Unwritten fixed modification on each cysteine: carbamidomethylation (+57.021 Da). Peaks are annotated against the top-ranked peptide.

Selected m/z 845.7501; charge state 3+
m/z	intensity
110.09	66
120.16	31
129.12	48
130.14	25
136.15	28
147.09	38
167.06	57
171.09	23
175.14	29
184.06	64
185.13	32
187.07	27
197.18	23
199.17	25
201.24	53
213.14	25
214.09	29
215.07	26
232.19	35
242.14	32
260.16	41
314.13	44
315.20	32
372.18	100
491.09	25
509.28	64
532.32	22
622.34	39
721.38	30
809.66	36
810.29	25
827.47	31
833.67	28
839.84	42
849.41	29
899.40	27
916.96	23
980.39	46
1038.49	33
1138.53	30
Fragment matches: y1 147.09, y3 315.20, y4 372.18, y4(2+) 187.07, y5 509.28, y6 622.34, y7 721.38, y8 849.41, y9 980.39, y15(2+) 809.66, y17(2+) 916.96, y20(2+) 1038.49, y22(2+) 1138.53, b2 260.16, y1-H2O 129.12, b3-NH3 314.13, a2 232.19, prec-H2O(3+) 839.84, H immonium 110.09
Putative IDs:
- QMAESGVTLHGDETVMQVLHGPAK | high, 90%
Calculated mass: 2534.2257 Da | Bond coverage: 12 of 23 | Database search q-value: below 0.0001 | Order not fixed by the main ion series: Q1-M2, A3-E4, S5-V7, T8-L9, H10-V15, P22-A23

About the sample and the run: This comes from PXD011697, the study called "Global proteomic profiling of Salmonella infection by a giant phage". The analysed material came from Salmonella phage SPN3US. Conditions of this sample: material: cells; medium: M9CA medium with glucose. The enzyme used for digestion was trypsin. Recorded on Orbitrap Fusion Lumos. Fragment m/z values are accurate only to about 0.5.